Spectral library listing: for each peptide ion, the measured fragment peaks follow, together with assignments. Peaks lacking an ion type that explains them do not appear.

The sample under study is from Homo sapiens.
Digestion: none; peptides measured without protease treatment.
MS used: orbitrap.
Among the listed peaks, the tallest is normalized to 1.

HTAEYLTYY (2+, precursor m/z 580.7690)
86.096|0.123 imm(L/I)
110.072|0.120 imm(H)
136.076|1.000 imm(Y)
182.081|0.195 y_1
237.124|0.096 TY-CO internal
239.114|0.092 b_2
265.119|0.033 TY internal
310.151|0.011 b_3
345.146|0.123 y_2
421.185|0.019 b_4-H2O
439.194|0.089 b_4
574.264|0.026 a_5
584.247|0.028 b_5-H2O
602.260|0.167 b_5
687.350|0.030 a_6
697.334|0.039 b_6-H2O
715.342|0.083 b_6
798.381|0.255 b_7-H2O
816.388|0.052 b_7
Match probability: 99%

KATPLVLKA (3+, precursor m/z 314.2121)
70.066|0.638 imm(P)
72.082|0.581 imm(V)
84.082|0.437 imm(K-NH3)
86.097|1.000 imm(L/I)
101.108|0.027 a_1
173.092|0.016 AT internal
185.165|0.094 LV-CO internal
199.108|0.015 TP internal
200.140|0.086 b_2
201.124|0.095 y_2-NH3
211.146|0.015 PL internal
213.160|0.035 LV internal
218.150|0.549 y_2
242.187|0.170 LK internal
283.176|0.045 b_3-H2O
284.160|0.044 b_3-NH3
301.187|0.315 b_3
331.234|0.225 y_3
380.230|0.092 b_4-H2O
398.241|0.199 b_4
430.302|0.216 y_4
483.329|0.015 a_5
493.314|0.047 b_5-H2O
511.324|0.142 b_5
543.386|0.014 y_5
Match probability: 99%

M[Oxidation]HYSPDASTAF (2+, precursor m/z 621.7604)
110.071|0.058 imm(H)
120.081|0.569 imm(F)
136.076|0.072 imm(Y)
145.097|0.106 TA-CO internal
155.082|0.022 TA-H2O internal
166.086|0.772 y_1
173.092|0.136 TA internal
185.091|0.020 SP internal
213.088|0.126 PD internal
221.103|0.095 b_2-CH4SO
237.124|0.409 y_2
284.124|0.083 PDA internal
285.100|0.550 b_2
300.119|0.023 SPD internal
374.142|0.032 b_6^2+
384.167|0.045 b_3-CH4SO
444.172|0.071 b_8-H2O^2+
448.165|0.201 b_3
517.190|0.068 b_4-H2O
535.198|0.528 b_4
747.278|1.000 b_6
754.314|0.119 b_7-CH4SO
818.313|0.894 b_7
887.337|0.476 b_8-H2O
1006.395|0.053 b_9
Match probability: 99%